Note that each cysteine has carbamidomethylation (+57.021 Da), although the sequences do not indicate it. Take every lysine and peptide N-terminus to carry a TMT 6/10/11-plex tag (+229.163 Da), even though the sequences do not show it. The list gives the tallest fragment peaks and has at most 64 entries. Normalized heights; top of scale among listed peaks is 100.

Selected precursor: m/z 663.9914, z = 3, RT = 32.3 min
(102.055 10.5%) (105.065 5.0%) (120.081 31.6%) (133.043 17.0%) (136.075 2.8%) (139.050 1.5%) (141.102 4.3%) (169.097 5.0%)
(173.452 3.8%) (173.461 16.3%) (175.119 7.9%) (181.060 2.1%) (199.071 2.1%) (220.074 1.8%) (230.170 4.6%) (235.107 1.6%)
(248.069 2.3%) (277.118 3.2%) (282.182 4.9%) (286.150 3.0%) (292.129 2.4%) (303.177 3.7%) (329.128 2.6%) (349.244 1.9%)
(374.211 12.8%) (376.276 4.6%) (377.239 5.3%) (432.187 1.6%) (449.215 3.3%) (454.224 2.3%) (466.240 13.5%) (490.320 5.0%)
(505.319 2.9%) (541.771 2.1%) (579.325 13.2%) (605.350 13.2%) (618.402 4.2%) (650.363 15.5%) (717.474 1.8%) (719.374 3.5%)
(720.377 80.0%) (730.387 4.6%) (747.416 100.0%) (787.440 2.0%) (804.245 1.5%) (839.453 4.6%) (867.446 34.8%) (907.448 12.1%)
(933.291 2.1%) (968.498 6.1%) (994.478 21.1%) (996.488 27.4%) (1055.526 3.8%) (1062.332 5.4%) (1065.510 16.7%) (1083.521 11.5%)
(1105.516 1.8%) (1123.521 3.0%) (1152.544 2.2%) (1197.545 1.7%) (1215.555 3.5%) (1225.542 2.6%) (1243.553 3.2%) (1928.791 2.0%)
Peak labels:
| m/z | ion |
|---|---|
| 175.119 | y_1 +R |
| 303.177 | y_2 +Q |
| 466.240 | y_3 +Y |
| 579.325 | y_4 +L |
| 650.363 | y_5 +A |
| 747.416 | y_6 +P |
| 374.211 | y_6++ |
| 907.448 | y_7 +C |
| 454.224 | y_7++ |
| 994.478 | y_8 +S |
| 1123.521 | y_9 +E |
| 377.239 | b_1 +F |
| 490.320 | b_2 +L |
| 605.350 | b_3 +D |
| 720.377 | b_4 +D |
| 867.446 | b_5 +F |
| 996.488 | b_6 +E |
| 1083.521 | b_7 +S |
| 1243.553 | b_8 +C |
| 286.150 | y_2-NH3 |
| 449.215 | y_3-NH3 |
| 730.387 | y_6-NH3 |
| 1105.516 | y_9-H2O |
| 1065.510 | b_7-H2O |
| 1225.542 | b_8-H2O |
| 349.244 | a_1 |
| 839.453 | a_5 |
| 968.498 | a_6 |
| 1055.526 | a_7 |
| 1215.555 | a_8 |
| 141.102 | int PA-CO |
| 169.097 | int PA |
| 220.074 | int SC-CO |
| 248.069 | int SC |
| 277.118 | int FE |
| 282.182 | int PAL |
| 292.129 | int YQ |
| 329.128 | int CPA |
| 102.055 | immonium E |
| 120.081 | immonium F |
| 133.043 | immonium C(cam) |
| 136.075 | immonium Y |
| 230.170 | tag ion |
Call: FLDDFESCPALYQR (confident, 99%)
PTMs: only the fixed ones | Molecular formula: C87[13C]4H133N20[15N]O27S | Theoretical neutral mass: 1988.9505 Da | Cleavages seen: 13 of 13 | Protein's organism: Homo sapiens

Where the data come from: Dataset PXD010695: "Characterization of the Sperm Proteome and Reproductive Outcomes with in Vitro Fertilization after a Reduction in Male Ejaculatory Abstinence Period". Derived from Homo sapiens. Sample details: material: sperm from semen; clinical group: normal. Protein cleavage by trypsin. Acquired on Orbitrap Fusion with HCD.